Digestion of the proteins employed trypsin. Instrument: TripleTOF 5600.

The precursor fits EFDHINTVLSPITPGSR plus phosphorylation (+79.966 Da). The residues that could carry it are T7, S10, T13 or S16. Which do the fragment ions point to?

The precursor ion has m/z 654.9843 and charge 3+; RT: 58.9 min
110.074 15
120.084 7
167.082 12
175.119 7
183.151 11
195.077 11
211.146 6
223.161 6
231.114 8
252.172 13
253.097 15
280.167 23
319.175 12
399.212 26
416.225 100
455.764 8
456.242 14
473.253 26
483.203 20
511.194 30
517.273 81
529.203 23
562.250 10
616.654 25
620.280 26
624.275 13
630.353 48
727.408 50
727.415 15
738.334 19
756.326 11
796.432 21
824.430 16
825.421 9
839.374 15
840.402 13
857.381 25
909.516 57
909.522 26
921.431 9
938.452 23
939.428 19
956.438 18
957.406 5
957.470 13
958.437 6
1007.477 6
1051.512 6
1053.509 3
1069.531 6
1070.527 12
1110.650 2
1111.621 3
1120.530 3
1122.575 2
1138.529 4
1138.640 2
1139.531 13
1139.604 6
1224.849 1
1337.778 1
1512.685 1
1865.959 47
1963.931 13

The site is S10, and the peptide is written EFDHINTVLS[Phospho]PITPGSR. Placement on S10 fits b7 at 857.381, b8 at 956.438 and b9 at 1069.531; placement on T7 does not. The ion evidence from y5 at 517.273, y6 at 630.353 and y7 at 727.408 matches a modified S10 and not a modification on T13. A fit to y4 at 416.225, y5 at 517.273 and y7 at 727.408 is obtained with S10 and not with S16.

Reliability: very strong
Assigned peaks:
  416.23 y4
  517.27 y5
  909.52 y9-H3PO4
  727.41 y7
  630.35 y6
  511.19 b4-H2O
  857.38 b7
  529.20 b4
  938.45 b8-H2O
  796.43 y8-H3PO4
  939.43 b8-NH3
  738.33 b6-H2O
  956.44 b8
  110.07 imm H
  839.37 b7-H2O
  624.28 b5-H2O
  319.18 y3
  183.15 internal PI-CO
  756.33 b6
  175.12 y1
  1051.51 b9-H2O
  1069.53 b9
  1007.48 y9
  211.15 internal PI